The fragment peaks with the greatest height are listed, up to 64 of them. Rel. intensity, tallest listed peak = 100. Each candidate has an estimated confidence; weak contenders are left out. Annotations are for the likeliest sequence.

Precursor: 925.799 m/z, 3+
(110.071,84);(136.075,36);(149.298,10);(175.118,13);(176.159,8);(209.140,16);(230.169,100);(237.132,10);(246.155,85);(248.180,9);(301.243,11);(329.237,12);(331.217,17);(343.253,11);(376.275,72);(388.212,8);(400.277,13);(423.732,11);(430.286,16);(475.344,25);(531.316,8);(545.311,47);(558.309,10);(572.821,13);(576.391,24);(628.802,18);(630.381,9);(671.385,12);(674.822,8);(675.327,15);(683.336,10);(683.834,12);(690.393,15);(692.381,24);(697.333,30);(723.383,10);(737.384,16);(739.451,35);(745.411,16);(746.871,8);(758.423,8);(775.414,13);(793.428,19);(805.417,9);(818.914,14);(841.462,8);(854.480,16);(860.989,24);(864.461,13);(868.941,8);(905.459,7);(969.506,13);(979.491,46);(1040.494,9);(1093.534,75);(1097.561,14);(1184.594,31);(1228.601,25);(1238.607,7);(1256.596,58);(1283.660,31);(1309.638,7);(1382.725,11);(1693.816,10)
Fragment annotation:
y1 +K[+229.1629]	376.275
y2 +V	475.344
y3 +T	576.391
y4 +Y	739.451
y5 +D	854.480
y6 +D	969.506
y8 +GA	1097.561
y9 +S	1184.594
y10 +V	1283.660
y11 +V	1382.725
b1 +[+229.1629]-T	331.217
b2 +V	430.286
b3 +D	545.311
b4 +F	692.381
b5 +T	793.428
b6 +A	864.461
b7 +D	979.491
b8 +N	1093.534
b9 +Y	1256.596
b10^2 +H	697.333
b11^2 +V	746.871
b5-H2O	775.414
a9	1228.601
HV-CO internal	209.140
HV internal	237.132
imm(H)	110.071
imm(Y)	136.075
tag ion	230.169
Sequence: [+229.1629]-TVDFTADNYHVVSGADDYTVK[+229.1629] - 0.99
Chemical formula: C118[13C]8H189N27[15N]2O41
Intensity explained: 66%
Bonds covered: 19 of 20
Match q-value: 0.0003
Protein match: U3 small nucleolar RNA-associated protein 15 homolog (Utp15, Q8C7V3)
Location: 127-147
Species: Mus musculus
Termini: one end was not made by the enzyme

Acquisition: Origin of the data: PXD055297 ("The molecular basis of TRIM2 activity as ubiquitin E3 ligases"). The study's record names Homo sapiens and Mus musculus. The enzyme used for digestion was trypsin. Fragmentation by HCD.